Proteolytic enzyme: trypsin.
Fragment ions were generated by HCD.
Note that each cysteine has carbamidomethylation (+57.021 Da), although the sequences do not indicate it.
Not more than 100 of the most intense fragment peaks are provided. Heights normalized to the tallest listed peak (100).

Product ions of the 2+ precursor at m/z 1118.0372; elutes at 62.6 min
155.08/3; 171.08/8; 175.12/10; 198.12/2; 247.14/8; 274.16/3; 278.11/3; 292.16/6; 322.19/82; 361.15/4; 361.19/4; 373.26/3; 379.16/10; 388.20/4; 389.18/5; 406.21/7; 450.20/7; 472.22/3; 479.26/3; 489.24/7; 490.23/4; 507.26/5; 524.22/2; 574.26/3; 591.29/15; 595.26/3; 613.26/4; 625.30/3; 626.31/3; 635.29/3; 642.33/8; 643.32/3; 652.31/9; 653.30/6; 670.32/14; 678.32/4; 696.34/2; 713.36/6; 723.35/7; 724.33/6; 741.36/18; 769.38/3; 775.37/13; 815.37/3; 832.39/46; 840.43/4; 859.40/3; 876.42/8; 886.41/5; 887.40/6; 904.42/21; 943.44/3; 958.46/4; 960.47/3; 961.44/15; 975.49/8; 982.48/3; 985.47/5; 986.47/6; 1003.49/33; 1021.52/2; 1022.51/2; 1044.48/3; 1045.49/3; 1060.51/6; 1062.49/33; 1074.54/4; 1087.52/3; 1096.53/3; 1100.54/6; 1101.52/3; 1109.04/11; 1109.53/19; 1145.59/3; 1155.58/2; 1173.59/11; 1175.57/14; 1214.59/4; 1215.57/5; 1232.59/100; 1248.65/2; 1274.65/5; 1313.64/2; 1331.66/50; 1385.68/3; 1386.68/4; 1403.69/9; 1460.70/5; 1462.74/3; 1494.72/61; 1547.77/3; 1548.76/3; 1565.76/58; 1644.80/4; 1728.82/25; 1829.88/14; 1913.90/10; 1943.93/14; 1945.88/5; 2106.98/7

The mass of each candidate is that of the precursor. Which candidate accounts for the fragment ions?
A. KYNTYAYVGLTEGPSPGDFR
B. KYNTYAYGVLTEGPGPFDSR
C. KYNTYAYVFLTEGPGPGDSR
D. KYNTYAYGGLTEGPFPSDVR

Best fit: A

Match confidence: 99%
Peak labels: 155.08 -> internal GP | 175.12 -> y1 | 274.16 -> b2-H2O | 278.11 -> internal YN | 292.16 -> b2 | 322.19 -> y2 | 379.16 -> internal YNT | 388.20 -> b3-H2O | 389.18 -> b3-NH3 | 406.21 -> b3 | 450.20 -> internal NTYA | 479.26 -> a4 | 489.24 -> b4-H2O | 490.23 -> b4-NH3 | 507.26 -> b4 | 574.26 -> y5-NH3 | 591.29 -> y5 | 642.33 -> a5 | 652.31 -> b5-H2O | 653.30 -> b5-NH3 | 670.32 -> b5 | 678.32 -> y6 | 713.36 -> a6 | 723.35 -> b6-H2O | 724.33 -> b6-NH3 | 741.36 -> b6 | 775.37 -> y7 | 815.37 -> y8-NH3 | 832.39 -> y8 | 876.42 -> a7 | 886.41 -> b7-H2O | 887.40 -> b7-NH3 | 904.42 -> b7 | 943.44 -> y9-H2O | 961.44 -> y9 | 975.49 -> a8 | 985.47 -> b8-H2O | 986.47 -> b8-NH3 | 1003.49 -> b8 | 1044.48 -> y10-H2O | 1045.49 -> y10-H2O isotope | 1060.51 -> b9 | 1062.49 -> y10 | 1109.04 -> parent-H2O^2 | 1109.53 -> parent-NH3^2 | 1145.59 -> a10 | 1155.58 -> b10-H2O | 1173.59 -> b10 | 1175.57 -> y11 | 1215.57 -> y12-NH3 | 1232.59 -> y12 | 1274.65 -> b11 | 1331.66 -> y13 | 1385.68 -> b12-H2O | 1403.69 -> b12 | 1460.70 -> b13 | 1494.72 -> y14 | 1565.76 -> y15 | 1644.80 -> b15 | 1728.82 -> y16 | 1829.88 -> y17 | 1913.90 -> b18 | 1943.93 -> y18 | 2106.98 -> y19